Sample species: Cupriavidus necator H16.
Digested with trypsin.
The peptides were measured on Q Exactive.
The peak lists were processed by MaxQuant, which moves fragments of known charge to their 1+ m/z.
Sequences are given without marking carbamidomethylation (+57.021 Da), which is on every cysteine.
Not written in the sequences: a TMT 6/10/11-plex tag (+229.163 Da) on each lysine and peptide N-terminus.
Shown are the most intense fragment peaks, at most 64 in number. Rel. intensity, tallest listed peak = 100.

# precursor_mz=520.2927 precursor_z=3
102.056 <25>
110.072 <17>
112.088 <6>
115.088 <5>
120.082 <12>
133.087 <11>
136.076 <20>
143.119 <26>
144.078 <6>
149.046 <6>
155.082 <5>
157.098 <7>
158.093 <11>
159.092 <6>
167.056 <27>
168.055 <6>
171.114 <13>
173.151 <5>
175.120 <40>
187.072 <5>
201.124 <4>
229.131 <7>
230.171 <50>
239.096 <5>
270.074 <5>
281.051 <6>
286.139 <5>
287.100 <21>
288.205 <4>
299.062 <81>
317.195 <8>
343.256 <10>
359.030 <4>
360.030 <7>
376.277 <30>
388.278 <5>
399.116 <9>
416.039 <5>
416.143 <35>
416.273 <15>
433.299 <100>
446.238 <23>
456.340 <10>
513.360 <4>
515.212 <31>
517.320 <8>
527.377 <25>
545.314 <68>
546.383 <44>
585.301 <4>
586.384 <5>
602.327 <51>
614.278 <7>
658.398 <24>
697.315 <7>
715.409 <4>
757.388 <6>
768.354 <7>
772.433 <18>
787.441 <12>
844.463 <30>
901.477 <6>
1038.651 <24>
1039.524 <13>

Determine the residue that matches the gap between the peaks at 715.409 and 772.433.
The separation is 57.024, consistent with glycine (G) at residue mass 57.021.

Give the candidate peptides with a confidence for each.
{"SVEIEGLGVEAAR": "99%"}

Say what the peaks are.
* 102.056 = Imm-E
* 112.088 = Imm-R-NH3
* 158.093 = y1-NH3+
* 175.120 = y1+
* 229.131 = y2-NH3+
* 230.171 = intact tag
* 286.139 = int GVE
* 317.195 = y3+
* 388.278 = a2+
* 416.273 = b2+
* 446.238 = y4+
* 517.320 = a3+
* 545.314 = b3+
* 585.301 = y6-NH3+
* 602.327 = y6+
* 658.398 = b4+
* 715.409 = y7+
* 772.433 = y8+
* 787.441 = b5+
* 844.463 = b6+
* 901.477 = y9+